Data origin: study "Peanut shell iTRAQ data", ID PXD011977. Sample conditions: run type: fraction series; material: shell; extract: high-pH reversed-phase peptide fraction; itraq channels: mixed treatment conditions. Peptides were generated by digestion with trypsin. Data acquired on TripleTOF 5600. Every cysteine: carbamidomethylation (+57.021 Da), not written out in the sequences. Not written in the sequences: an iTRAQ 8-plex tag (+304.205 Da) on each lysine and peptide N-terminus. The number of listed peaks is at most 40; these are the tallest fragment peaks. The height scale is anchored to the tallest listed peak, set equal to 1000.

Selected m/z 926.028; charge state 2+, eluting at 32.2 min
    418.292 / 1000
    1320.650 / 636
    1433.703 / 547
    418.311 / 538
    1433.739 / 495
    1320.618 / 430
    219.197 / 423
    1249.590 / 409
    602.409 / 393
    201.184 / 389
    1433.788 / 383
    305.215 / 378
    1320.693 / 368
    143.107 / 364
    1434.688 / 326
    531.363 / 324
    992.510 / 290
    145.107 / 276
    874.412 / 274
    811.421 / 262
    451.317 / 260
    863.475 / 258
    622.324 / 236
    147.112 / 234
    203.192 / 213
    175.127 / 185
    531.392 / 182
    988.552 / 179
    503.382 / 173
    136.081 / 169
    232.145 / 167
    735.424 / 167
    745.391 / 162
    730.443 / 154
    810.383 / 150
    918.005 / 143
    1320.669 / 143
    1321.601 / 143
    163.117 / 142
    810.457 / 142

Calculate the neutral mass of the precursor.
A neutral mass of 1850.041 Da follows from (m/z − 1.00728) × 2.

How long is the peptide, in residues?
The peptide has 13 residues.

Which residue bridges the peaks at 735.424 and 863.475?
The distance between the peaks is 128.051, which fits the residue mass of glutamine (Q), 128.059.

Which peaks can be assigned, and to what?
418.292 → b1
1320.650 → y11
1433.739 → y12
1249.590 → y10
602.409 → b3
992.510 → y8
863.475 → y7
622.324 → y5
988.552 → b6
503.382 → a2
735.424 → y6

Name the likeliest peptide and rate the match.
LLAQEEQLNYLGR
Match confidence: near certain, 99%

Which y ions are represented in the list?
y5, y6, y7, y8, y10, y11 and y12.